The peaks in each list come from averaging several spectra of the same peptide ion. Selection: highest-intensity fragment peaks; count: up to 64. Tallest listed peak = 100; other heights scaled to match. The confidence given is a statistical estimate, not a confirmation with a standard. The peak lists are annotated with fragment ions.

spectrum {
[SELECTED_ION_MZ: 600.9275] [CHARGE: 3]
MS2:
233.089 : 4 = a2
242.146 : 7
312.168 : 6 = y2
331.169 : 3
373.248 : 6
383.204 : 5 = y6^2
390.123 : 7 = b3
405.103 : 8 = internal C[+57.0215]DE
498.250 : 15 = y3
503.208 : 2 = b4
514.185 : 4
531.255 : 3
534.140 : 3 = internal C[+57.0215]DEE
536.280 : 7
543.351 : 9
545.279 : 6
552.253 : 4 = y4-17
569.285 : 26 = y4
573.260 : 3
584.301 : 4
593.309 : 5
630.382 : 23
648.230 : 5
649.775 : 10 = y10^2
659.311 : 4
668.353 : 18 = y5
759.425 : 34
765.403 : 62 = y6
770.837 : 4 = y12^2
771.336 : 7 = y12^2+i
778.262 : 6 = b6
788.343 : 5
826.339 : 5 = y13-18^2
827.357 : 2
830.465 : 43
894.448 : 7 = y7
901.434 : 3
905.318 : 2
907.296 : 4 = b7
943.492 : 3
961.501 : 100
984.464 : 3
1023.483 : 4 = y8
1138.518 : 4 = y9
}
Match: MEEIC[+57.0215]DEEPVAWHR (confidence 99%)
Formula: C76H113N21O26S2
Matched intensity: 42%
Cleavages seen: 11 of 13
Residues the ladder does not order: M1-E2, H13-R14

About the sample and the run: The analysed material came from Zea mays. Fragmentation was done with CID.